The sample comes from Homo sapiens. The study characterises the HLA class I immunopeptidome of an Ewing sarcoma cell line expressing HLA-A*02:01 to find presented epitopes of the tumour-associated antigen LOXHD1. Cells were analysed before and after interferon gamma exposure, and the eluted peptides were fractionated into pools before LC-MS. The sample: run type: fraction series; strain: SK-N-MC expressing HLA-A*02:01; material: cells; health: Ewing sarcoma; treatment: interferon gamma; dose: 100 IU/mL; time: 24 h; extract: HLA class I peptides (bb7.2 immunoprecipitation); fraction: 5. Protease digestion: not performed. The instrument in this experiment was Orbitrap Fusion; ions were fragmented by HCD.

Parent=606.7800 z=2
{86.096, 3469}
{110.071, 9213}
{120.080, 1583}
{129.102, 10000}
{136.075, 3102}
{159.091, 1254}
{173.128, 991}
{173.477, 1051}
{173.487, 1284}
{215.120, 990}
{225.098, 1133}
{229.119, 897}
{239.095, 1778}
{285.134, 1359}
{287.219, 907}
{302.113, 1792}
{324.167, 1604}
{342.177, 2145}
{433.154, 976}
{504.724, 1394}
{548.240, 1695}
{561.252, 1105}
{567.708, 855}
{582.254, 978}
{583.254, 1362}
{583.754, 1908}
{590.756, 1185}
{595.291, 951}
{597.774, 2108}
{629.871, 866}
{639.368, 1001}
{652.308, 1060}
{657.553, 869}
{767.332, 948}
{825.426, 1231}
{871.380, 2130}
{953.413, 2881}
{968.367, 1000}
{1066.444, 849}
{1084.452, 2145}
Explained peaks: 342.18 y3, 652.31 y5, 767.33 y6, 953.41 y7, 1084.45 y8, 561.25 b4, 871.38 b6, 504.72 b7++, 548.24 b8++, 324.17 y3-H2O, 1066.44 y8-H2O, 597.77 precursor-H2O++, 225.10 internal HS, 285.13 internal FH, 302.11 internal WD, 433.15 internal MWD, 110.07 imm H, 120.08 imm F, 136.08 imm Y, 159.09 imm W
Top candidate: KMWDYFHSV - confident, 99%
Mods: none
Calculated mass: 1211.5434 Da
Precursor mass error: +1.7 ppm
Backbone bonds with an ion: 7 of 8
Protein: Ectonucleotide pyrophosphatase/phosphodiesterase family member 3 (ENPP3, O14638)
Residues: 723-731
Species: Homo sapiens
Order taken from the database: Y5-F6